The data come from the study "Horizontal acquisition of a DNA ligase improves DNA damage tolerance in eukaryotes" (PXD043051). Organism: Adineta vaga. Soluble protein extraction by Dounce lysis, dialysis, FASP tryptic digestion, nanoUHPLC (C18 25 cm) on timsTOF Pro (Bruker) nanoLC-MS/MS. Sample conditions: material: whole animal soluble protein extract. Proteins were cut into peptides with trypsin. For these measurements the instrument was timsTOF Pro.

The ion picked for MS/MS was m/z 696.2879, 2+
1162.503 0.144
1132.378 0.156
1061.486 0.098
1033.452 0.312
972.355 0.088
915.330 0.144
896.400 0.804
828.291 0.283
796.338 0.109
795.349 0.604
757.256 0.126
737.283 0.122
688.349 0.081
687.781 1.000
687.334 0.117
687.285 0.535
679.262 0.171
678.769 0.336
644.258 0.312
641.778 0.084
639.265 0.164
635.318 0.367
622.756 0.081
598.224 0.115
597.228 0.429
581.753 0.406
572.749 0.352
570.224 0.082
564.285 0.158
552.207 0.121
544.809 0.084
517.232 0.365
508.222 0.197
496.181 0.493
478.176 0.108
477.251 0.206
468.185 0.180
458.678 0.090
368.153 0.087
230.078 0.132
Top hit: NDEHTC[+57.0215]ASGC[+57.0215]LK (tentative); NDEHTC[+57.0215]ASGC[+57.0215]IK (tentative)
I/L variants: identical fragment masses.
Observed mass: 1390.561 Da
Interpreted peaks (top candidate):
1162.503 0.144 "y10"
1132.378 0.156 "b10"
1061.486 0.098 "unknown"
1033.452 0.312 "y9"
972.355 0.088 "b9"
915.330 0.144 "b8"
896.400 0.804 "y8"
828.291 0.283 "b7"
796.338 0.109 "unknown"
795.349 0.604 "y7"
757.256 0.126 "b6"
737.283 0.122 "unknown"
688.349 0.081 "unknown"
687.781 1.000 "p-NH3++"
687.334 0.117 "unknown"
687.285 0.535 "p-H2O++"
679.262 0.171 "unknown"
678.769 0.336 "unknown"
644.258 0.312 "unknown"
641.778 0.084 "unknown"
639.265 0.164 "y11++"
635.318 0.367 "y6"
622.756 0.081 "unknown"
598.224 0.115 "unknown"
597.228 0.429 "b5"
581.753 0.406 "y10++"
572.749 0.352 "y10-H2O++"
570.224 0.082 "unknown"
564.285 0.158 "y5"
552.207 0.121 "unknown"
544.809 0.084 "unknown"
517.232 0.365 "y9++"
508.222 0.197 "y9-H2O++"
496.181 0.493 "b4"
478.176 0.108 "b4-H2O"
477.251 0.206 "y4"
468.185 0.180 "a4"
458.678 0.090 "unknown"
368.153 0.087 "unknown"
230.078 0.132 "b2"